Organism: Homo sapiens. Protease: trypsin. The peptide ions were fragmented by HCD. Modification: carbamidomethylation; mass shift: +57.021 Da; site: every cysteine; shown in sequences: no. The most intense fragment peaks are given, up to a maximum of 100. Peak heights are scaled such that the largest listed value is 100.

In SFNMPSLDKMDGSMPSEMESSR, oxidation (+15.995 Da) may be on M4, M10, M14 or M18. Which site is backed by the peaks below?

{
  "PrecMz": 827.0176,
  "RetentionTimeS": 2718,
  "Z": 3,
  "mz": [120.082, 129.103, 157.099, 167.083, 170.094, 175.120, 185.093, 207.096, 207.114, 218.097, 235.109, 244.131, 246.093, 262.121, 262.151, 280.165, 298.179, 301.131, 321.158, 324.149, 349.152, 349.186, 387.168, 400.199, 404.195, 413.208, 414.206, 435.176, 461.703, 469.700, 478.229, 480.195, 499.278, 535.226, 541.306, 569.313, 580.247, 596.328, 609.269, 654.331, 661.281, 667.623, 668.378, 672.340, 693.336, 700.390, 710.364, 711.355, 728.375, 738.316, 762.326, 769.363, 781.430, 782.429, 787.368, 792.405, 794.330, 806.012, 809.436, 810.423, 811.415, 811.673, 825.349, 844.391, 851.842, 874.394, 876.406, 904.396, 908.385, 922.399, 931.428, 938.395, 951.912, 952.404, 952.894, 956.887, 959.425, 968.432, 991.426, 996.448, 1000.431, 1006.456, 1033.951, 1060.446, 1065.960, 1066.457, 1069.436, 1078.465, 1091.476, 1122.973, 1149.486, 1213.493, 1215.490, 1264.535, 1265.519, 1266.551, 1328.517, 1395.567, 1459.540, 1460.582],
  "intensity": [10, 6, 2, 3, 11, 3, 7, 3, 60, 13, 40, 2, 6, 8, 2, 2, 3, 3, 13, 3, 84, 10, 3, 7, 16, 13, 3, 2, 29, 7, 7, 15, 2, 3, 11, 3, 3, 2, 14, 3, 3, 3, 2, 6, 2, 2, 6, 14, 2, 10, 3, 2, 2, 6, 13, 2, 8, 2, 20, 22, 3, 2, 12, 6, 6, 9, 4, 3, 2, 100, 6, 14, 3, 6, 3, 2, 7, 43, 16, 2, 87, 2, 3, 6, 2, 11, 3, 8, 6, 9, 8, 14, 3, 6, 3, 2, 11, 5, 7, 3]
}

Answer: M14 (SFNMPSLDKMDGSM[+15.9949]PSEMESSR). y9 at 1069.436, y11 at 1213.493 and y12 at 1328.517: consistent with M14, not with M10. Checked against y8²⁺ at 461.703, y5 at 609.269 and y8 at 922.399: M14 fits, no fit for M18. A fit to b4 at 480.195, y18²⁺ at 1000.431 and y11 at 1213.493 is obtained with M14 and not with M4.

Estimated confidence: near certain, 99%
Peak annotations: y8 = 922.399, y18²⁺ = 1000.431, b3 = 349.152, a2 = 207.114, y18-CH4SO²⁺ = 968.432, b2 = 235.109, y8²⁺ = 461.703, y18-H2O²⁺ = 991.426, b4 = 480.195, y5 = 609.269, y11 = 1213.493, a3 = 321.158, internal-NM-CO = 218.097, internal-PSLD = 413.208, y7 = 825.349, y12 = 1328.517, y6 = 738.316, immonium F = 120.082, y3 = 349.186, y20²⁺ = 1122.973, y11-CH4SO = 1149.486, y14²⁺ = 794.330, internal-FN = 262.121, internal-PS = 185.093, y4 = 478.229, y15²⁺ = 851.842, internal-PSLDKM = 672.340, internal-NM = 246.093, y13-CH4SO = 1395.567, y1 = 175.120, y9 = 1069.436, internal-PS-H2O = 167.083, y8-H2O = 904.396, y9²⁺ = 535.226, y17²⁺ = 951.912, y19-CH4SO²⁺ = 1033.951, internal-PSL = 298.179, internal-PSL-H2O = 280.165, y16²⁺ = 908.385, y19²⁺ = 1065.960, b11 = 1266.551, internal-DK = 244.131, y2 = 262.151, internal-PS-CO = 157.099